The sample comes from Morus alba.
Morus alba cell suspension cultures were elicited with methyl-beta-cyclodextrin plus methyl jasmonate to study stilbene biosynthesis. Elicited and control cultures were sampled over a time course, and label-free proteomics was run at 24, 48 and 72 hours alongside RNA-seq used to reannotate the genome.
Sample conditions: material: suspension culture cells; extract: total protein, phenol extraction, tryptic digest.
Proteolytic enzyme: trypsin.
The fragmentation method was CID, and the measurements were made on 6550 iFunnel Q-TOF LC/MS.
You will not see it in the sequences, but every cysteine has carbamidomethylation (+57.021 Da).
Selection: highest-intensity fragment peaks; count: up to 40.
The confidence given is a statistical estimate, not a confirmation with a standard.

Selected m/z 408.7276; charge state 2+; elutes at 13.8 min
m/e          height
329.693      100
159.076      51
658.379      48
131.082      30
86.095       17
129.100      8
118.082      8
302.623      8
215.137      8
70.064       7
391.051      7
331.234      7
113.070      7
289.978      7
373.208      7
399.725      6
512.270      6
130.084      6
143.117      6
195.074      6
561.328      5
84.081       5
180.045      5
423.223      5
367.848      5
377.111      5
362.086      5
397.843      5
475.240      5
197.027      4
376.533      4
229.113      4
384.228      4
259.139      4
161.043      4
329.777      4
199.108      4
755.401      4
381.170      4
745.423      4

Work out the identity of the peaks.
331.23 is y3; 561.33 is y5; 658.38 is y6; 329.69 is y6²⁺; 373.21 is y7²⁺; 159.08 is b2; 130.08 is y1-NH3; 131.08 is a2; 399.73 is precursor-H2O²⁺; 215.14 is internal TI; 512.27 is internal PETIA; 70.06 is Imm-P; 84.08 is Imm-K-NH3; 86.10 is Imm-L/I

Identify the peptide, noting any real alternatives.
ASPETIAK
Confidence: 95%
Other contenders: none

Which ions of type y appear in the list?
y3, y5, y6 and y7.

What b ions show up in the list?
b2.